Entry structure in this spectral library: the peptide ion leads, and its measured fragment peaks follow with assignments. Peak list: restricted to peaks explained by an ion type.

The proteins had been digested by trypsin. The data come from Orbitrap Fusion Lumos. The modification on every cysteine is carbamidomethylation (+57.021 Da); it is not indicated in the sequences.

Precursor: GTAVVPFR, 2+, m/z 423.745
120.081 16 imm F
131.081 16 a2
141.066 24 b2-H2O
143.118 17 int AV-CO
158.093 4 y1-NH3
159.076 11 b2
171.113 12 int AV
175.119 27 y1
197.129 4 int VP
212.103 51 b3-H2O
217.134 6 int PF-CO
230.113 5 b3
245.128 5 int PF
301.186 6 a4
305.161 5 y2-NH3
311.172 5 b4-H2O
329.182 7 b4
402.212 29 y3-NH3
419.240 100 y3
501.283 6 y4-NH3
518.309 83 y4
617.376 55 y5
688.413 56 y6
Confidence: confident, 99%

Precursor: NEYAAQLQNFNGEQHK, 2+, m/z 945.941
101.070 7 imm Q
110.071 12 imm H
136.075 50 imm Y
200.102 12 int AQ
207.113 9 int YA-CO
216.097 35 a2
226.081 22 b2-H2O
235.107 13 int YA
242.147 6 int QL
244.092 100 b2
266.161 14 y2-H2O
271.140 8 int AAQ
284.172 26 y2
306.143 10 int YAA
389.144 9 b3-H2O
390.129 14 b3-NH3
394.220 13 y3-H2O
407.155 97 b3
412.231 12 y3
434.204 6 int YAAQ
461.166 11 b4-NH3
478.191 41 b4
549.233 15 b5
598.295 31 y5
663.310 6 y11-NH3^2+
677.295 10 b6
695.314 5 y6-NH3
712.336 27 y6
773.348 5 b7-NH3
859.403 27 y7
956.415 15 y8-NH3
973.441 47 y8
1083.498 11 y9-H2O
1084.479 48 y9-NH3
1101.504 36 y9
1179.545 6 b10
1197.564 14 y10-NH3
1214.578 36 y10
1325.627 36 y11-NH3
1342.661 9 y11
1396.653 6 y12-NH3
1413.684 37 y12
Confidence: confident, 99%

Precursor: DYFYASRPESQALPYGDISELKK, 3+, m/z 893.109
120.081 16 imm F
129.102 11 y1-H2O
136.076 10 imm Y
147.113 3 y1
233.128 11 int PY-CO
242.186 4 int LK
251.102 45 a2
261.123 4 int PY
275.207 6 y2
279.097 30 b2
283.144 6 int YF-CO
311.138 4 int YF
318.144 3 int PYG
388.292 4 y3
426.166 17 b3
433.171 17 int PYGD
517.331 4 y4
546.254 7 int PYGDI
604.365 8 y5
717.449 11 y6
832.477 3 y7
889.497 20 y8
903.399 11 b7
1052.561 19 y9
1129.500 4 b9
1131.604 4 y10-H2O
1149.612 100 y10
1200.120 3 y21^2+
1216.525 4 b10
1262.698 5 y11
1344.587 3 b11
1387.624 17 a12
1415.620 32 b12
1500.709 18 a13
1528.708 7 b13
2018.050 4 y18
2089.090 13 y19
2252.152 15 y20
Confidence: confident, 99%

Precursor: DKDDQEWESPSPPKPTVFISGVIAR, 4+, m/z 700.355
102.055 4 imm E
120.081 25 imm F
129.102 10 int GV-CO
157.097 6 int GV
159.091 18 imm W
175.119 7 y1
185.092 7 int SP
195.112 2 int PP
226.117 3 b2-H2O
226.155 5 int PK
233.165 6 int FI-CO
244.129 5 b2
246.156 5 y2
261.160 3 int FI
301.685 3 y6^2+
323.207 18 int PPK
342.213 3 y3-NH3
359.239 16 y3
458.311 6 y4
474.182 4 b4
515.330 38 y5
567.217 2 b9^2+
584.347 3 y6-H2O
602.245 5 b5
602.360 100 y6
620.380 12 int PPKPTV
692.921 3 y13^2+
713.268 4 b6-H2O
714.265 4 b6-NH3
715.444 24 y7
731.283 18 b6
833.494 11 y16^2+
862.514 14 y8
876.998 9 y17^2+
917.356 16 b7
1046.405 16 b8
1115.427 7 b9-H2O
1133.430 9 b9
1159.687 34 y11
1317.525 5 b11
1384.822 4 y13
1481.881 94 y14
1568.911 11 y15
1936.900 10 b17
2083.971 5 b18
Confidence: confident, 98%